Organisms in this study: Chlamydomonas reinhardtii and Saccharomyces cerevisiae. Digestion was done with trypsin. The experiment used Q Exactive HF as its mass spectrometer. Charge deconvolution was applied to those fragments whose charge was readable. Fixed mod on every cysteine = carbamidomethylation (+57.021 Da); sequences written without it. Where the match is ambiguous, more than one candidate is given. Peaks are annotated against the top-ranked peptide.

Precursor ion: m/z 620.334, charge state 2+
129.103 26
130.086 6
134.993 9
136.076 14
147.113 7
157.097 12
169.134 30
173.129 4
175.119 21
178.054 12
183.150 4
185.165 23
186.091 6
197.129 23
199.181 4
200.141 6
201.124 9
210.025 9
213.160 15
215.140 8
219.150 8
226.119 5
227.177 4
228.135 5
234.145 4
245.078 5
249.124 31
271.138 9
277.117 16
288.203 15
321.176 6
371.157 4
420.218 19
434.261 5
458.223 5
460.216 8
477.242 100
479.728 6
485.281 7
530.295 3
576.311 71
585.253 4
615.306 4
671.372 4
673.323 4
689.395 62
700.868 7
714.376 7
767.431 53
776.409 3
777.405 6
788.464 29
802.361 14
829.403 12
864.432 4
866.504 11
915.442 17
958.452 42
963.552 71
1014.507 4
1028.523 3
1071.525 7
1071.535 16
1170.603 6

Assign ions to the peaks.
129.103	y1-H2O
130.086	y1-NH3
147.113	y1
234.145	y2
249.124	a2
277.117	b2
321.176	y3
434.261	y4
530.295	internal PVFSV
767.431	y7
866.504	y8
963.552	y9

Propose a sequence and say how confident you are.
1) FEPVFSVISSK (prob. 0.99)

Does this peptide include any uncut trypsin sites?
No missed cleavages.